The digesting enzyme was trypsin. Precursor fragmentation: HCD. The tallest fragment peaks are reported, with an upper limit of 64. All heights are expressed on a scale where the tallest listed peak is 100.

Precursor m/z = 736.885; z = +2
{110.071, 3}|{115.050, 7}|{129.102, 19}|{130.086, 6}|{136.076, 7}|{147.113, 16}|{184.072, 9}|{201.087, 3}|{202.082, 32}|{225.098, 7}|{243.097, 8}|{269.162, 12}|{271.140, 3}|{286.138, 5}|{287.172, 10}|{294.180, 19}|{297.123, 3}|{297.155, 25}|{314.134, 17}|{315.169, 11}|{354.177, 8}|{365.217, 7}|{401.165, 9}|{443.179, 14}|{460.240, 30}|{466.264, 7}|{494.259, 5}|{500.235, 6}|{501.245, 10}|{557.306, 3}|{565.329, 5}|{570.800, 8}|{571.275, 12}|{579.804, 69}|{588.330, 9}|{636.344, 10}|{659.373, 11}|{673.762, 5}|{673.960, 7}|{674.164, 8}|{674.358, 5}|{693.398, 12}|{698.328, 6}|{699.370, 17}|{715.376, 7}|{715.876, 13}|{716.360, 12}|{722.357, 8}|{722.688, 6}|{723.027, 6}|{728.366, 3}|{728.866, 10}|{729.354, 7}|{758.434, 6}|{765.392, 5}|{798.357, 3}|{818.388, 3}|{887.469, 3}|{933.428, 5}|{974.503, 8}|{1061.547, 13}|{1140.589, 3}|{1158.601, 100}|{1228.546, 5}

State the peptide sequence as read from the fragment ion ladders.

At charge 2+, a precursor m/z of 736.885 gives a neutral mass of 1471.755 Da.

The y series is read from the C-terminus and starts from water plus a proton (19.018):
y1 147.113: +128.095 = K
y ion 460.240: +313.127 = a stretch of undetermined residues
y ion 588.330: +128.090 = K
y ion 659.373: +71.043 = A
y ion 758.434: +99.061 = V
y ion 974.503: +216.069 = perhaps D + T, or E + S (order unknown)
y ion 1061.547: +87.044 = S
y ion 1158.601: +97.054 = P
Last y ion to whole peptide (MH+): 314.16 = perhaps K + W (order unknown)

b ladder as read from the N-terminus, with a proton (1.007) as the base:
b ion 115.050: +114.043 = tentatively N, or G + G
b ion 202.082: +87.032 = S
b ion 315.169: +113.087 = L/I

Reading, N- to C-terminus: [114.043 Da]SLPS[216.069 Da]VAK[313.127 Da]K (unresolved stretches are given as masses). Any L could be I.

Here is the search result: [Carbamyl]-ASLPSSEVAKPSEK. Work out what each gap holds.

114.043 = [Carbamyl]-A (calculated 114.043)
216.069 = SE (calculated 216.075)
313.127 = PSE (calculated 313.127)
Calculated mass 1471.752 Da; observed 1471.755 Da.

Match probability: 0.99
Interpreted peaks:
- 1158.601: y11+
- 579.804: y11++
- 202.082: b2+
- 460.240: y4+
- 297.155: b3-H2O+
- 129.102: y1-H2O+
- 314.134: internal-PSE
- 147.113: y1+
- 1061.547: y10+
- 571.275: internal-PSSEVA
- 659.373: y6+
- 315.169: b3+
- 287.172: a3+
- 636.344: y12++
- 184.072: b2-H2O+
- 588.330: y5+
- 401.165: internal-PSSE
- 570.800: y11-H2O++
- 974.503: y9+
- 115.050: b1+
- 130.086: y1-NH3+
- 758.434: y7+
- 500.235: internal-PSSEV
- 728.366: parent-NH3++
- 1140.589: y11-H2O+